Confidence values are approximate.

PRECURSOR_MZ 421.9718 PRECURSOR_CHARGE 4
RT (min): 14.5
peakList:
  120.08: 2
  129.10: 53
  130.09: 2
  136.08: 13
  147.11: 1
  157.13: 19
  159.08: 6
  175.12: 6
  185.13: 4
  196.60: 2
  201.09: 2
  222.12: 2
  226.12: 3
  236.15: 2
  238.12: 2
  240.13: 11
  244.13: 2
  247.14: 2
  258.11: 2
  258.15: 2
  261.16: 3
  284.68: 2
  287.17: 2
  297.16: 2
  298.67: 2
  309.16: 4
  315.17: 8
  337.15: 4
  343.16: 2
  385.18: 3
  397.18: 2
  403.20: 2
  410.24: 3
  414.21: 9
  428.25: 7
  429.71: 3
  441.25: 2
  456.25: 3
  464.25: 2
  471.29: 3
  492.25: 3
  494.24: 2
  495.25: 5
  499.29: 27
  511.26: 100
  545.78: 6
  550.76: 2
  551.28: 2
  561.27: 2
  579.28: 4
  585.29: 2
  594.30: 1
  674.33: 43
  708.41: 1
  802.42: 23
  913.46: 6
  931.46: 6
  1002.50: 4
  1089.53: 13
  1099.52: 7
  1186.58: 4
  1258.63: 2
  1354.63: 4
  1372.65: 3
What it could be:
#1 ALKDAPSAEKYPN(-17.03)AAR 0.70
Neutral mass: 1683.858 Da
Assigned peaks: 511.26 [y5]; 674.33 [y6]; 499.29 [b5]; 802.42 [y7]; 157.13 [a2]; 1089.53 [y10]; 136.08 [immonium Y]; 240.13 [int. EK-18]; 414.21 [y4]; 315.17 [int. KDA]; 428.25 [b4]; 913.46 [y8-18]; 931.46 [y8]; 175.12 [y1]; 159.08 [int. SA]; 1186.58 [y11]; 1002.50 [y9]; 185.13 [b2]; 337.15 [int. PN(-17.03)AA]; 1354.63 [y13-18]; 410.24 [b4-18]; 1372.65 [y13]; 492.25 [int. AEKY]; 471.29 [a5]; 494.24 [y5-17]; 244.13 [int. KD]; 397.18 [y4-17]; 298.67 [b6^2]; 258.15 [int. EK]; 201.09 [int. AE]

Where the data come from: Origin (species): Sordaria macrospora. The sample: strain: R19027 (wild type); genotype: wild type; genome: PRJNA391581; material: mycelium; time: 7 days; medium: BMM liquid medium; method: trypsin digestion, pH 8. Proteins were subjected to digestion with trypsin.